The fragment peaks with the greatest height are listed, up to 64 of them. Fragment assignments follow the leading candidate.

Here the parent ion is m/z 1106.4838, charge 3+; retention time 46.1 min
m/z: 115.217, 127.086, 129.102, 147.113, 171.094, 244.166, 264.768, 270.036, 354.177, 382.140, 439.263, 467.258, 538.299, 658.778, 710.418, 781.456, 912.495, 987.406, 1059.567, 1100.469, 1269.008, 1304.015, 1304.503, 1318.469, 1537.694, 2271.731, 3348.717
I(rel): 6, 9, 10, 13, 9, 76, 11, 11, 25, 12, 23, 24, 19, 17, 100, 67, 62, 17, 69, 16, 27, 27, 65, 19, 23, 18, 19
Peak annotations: 129.102 y1-18 | 147.113 y1 | 244.166 y2 | 354.177 int(PGAGA) | 467.258 int(PGAGAI) | 658.778 b12^2+ | 710.418 y8 | 781.456 y9 | 912.495 y10 | 1059.567 y11 | 1100.469 precursor-17^3+ | 1304.015 b23^2+
Candidates:
1. APDTNKEDDSKDNDSESDYMFMAPGAGAIPK picked at isotope +1 60%
2. something unlisted 40%
Observed mass: 3316.430 Da (M+1 peak)

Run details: Sample: Homo sapiens. Cleaved with trypsin. The fragmentation method was HCD.